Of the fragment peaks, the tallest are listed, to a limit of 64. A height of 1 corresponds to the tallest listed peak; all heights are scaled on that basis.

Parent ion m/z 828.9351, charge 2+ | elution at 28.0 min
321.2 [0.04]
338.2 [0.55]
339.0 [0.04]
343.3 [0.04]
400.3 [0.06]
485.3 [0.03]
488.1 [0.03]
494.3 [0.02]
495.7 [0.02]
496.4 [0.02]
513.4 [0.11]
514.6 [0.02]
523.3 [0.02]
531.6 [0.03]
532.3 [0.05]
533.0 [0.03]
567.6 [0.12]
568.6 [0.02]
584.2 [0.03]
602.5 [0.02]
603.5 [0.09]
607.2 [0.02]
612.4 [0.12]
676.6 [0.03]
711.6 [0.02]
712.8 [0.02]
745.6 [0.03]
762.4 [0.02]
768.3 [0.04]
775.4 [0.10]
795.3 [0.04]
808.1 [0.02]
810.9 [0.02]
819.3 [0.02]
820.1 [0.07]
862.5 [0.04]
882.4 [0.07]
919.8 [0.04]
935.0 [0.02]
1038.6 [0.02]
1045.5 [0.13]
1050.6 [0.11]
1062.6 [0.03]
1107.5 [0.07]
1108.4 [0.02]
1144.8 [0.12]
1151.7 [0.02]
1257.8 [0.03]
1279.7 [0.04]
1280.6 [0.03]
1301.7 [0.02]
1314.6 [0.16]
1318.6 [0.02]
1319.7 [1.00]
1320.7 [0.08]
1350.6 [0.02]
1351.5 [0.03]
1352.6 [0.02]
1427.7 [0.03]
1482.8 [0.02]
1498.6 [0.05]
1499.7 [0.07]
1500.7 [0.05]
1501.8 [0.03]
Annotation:
y2 338.2
y5 607.2
y7 795.3
y8 882.4
y9 1045.5
y9++ 523.3
y11 1257.8
y12 1314.6
b1 343.3
b2 400.3
b3 513.4
b4 612.4
b5 775.4
b6 862.5
b8 1050.6
b9 1107.5
b11 1319.7
b12 1482.8
y2-NH3 321.2
y4-H2O 532.3
b11-H2O 1301.7
a3 485.3
precursor-H2O++ 820.1
b9 isotope 1108.4
b11 isotope 1320.7
What it could be:
1. (+229.16)-IGLVYSGMGPDYR | 0.99
Chemical formula: C72[13C]4H118N17[15N]O21S
Mass error: +0.7 ppm
Matched intensity: 69%
Backbone bonds with an ion: 10 of 12
Protein: Proteasome subunit alpha type-2 (PSMA2, P25787)
Protein positions: 72-84
Species: Homo sapiens
Measured neutral mass: 1655.856 Da
Termini: one end was not made by the enzyme

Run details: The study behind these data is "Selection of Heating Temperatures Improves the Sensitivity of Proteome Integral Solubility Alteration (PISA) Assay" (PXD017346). The biological source of the sample is Homo sapiens. Sample details: material: cell line lysate. For digestion, trypsin was used. Mass spectrometer Orbitrap Fusion, fragmentation CID. Fragment m/z values are accurate only to about 0.5.